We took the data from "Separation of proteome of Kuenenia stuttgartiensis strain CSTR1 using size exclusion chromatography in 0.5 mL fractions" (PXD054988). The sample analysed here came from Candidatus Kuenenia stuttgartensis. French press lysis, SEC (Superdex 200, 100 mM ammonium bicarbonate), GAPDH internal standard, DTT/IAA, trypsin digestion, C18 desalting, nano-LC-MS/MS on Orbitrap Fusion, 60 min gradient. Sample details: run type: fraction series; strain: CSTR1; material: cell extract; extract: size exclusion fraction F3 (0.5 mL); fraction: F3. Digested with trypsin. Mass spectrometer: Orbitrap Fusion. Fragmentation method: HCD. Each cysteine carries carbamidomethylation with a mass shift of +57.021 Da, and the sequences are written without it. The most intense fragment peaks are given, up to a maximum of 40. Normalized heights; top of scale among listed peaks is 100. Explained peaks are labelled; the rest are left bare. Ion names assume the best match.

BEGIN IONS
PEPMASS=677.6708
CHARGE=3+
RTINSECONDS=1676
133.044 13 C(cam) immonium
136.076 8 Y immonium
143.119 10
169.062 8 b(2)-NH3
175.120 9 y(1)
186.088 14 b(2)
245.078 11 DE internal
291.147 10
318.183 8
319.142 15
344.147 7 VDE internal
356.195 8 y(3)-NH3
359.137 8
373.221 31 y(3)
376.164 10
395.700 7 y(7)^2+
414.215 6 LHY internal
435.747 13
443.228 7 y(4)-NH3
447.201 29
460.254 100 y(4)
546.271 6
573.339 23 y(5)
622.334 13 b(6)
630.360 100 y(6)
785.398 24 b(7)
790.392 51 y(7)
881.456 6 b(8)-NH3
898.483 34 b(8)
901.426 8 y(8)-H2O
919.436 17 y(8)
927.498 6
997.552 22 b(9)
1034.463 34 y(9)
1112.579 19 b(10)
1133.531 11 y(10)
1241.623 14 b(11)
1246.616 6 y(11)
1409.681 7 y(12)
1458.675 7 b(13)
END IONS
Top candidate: ANSVLHYLVDECGISPTR
Probability: 99%
Formula: C87H139N25O29S
Theoretical neutral mass: 2029.9891 Da
Matched intensity: 85%
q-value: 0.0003
Order taken from the database: A1-N2, S3-H6, P16-T17